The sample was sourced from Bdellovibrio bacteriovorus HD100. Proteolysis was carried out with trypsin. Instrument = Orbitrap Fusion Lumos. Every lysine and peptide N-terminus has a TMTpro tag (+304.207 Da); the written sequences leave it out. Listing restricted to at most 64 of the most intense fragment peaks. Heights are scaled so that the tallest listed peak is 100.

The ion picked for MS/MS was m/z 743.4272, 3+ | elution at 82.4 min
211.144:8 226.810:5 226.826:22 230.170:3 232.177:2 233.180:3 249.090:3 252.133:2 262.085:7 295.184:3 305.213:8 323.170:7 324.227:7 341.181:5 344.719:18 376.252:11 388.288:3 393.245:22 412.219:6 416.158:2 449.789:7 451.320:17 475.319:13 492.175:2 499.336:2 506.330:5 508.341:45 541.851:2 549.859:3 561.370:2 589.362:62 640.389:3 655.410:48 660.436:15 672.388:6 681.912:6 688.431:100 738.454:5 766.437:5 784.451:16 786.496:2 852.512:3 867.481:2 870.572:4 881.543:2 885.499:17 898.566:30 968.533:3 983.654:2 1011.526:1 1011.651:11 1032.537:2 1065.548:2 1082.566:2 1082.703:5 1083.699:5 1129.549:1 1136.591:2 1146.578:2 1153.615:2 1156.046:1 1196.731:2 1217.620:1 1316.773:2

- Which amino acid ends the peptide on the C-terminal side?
  K, that is, lysine.

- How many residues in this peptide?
  Number of residues: 15.

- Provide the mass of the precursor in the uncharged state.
  Take the m/z, subtract 1.00728, multiply what remains by 3, and you get 2227.260 Da.

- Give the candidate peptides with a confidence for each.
  #1 AVNVPLLANM(ox)TEFGK 0.99

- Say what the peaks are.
  int PL	211.144
int M(ox)T	249.090
int NM(ox)	262.085
tag ion	305.213
int PLL	324.227
b1	376.252
y1	451.320
b2	475.319
int NM(ox)TE	492.175
y2	508.341
a3	561.370
b3	589.362
y3	655.410
a4	660.436
b4	688.431
y4-H2O	766.437
y4	784.451
y5-H2O	867.481
a6	870.572
b6-NH3	881.543
y5	885.499
b6	898.566
y6-CH4SO	968.533
a7	983.654
b7	1011.651
y6	1032.537
y7-NH3	1129.549
y7	1146.578
y8-CH4SO	1153.615
b9	1196.731
y8	1217.620